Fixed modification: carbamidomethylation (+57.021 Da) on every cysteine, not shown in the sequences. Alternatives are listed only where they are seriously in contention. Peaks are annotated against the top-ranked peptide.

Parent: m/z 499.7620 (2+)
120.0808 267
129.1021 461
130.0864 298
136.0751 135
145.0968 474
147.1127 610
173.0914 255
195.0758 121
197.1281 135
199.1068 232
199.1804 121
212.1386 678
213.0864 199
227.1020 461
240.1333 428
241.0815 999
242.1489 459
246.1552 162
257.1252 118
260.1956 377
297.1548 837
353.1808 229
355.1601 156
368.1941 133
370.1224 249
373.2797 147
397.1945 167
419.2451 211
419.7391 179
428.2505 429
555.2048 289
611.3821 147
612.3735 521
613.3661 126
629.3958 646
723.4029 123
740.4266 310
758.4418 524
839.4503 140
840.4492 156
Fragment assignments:
| m/z | ion |
|---|---|
| 129.1021 | y1-H2O |
| 130.0864 | y1-NH3 |
| 147.1127 | y1 |
| 199.1068 | int PE-CO |
| 213.0864 | a2 |
| 227.1020 | int PE |
| 241.0815 | b2 |
| 242.1489 | int GAL |
| 257.1252 | int QGA |
| 260.1956 | y2 |
| 355.1601 | int PEQ |
| 370.1224 | b3 |
| 373.2797 | y3 |
| 419.2451 | y8-H2O++ |
| 419.7391 | y8-NH3++ |
| 428.2505 | y8++ |
| 555.2048 | b5 |
| 612.3735 | y6-NH3 |
| 629.3958 | y6 |
| 740.4266 | y7-H2O |
| 758.4418 | y7 |
Possible identities:
1) (+27.99)-DPEQGALLK | 0.85
Modifications: formylation on the N-terminus
Theoretical neutral mass: 997.5080 Da
Intensity explained: 62%
Backbone bonds with an ion: 7 of 8
Neutral mass: 997.509 Da

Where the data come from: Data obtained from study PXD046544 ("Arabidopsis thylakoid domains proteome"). The sample is from Arabidopsis thaliana. Conditions of this sample: strain: Col-0; genotype: wild type; material: thylakoid grana fraction. Enzyme used for proteolysis: trypsin. Instrument used: Q Exactive. Fragmentation used: HCD.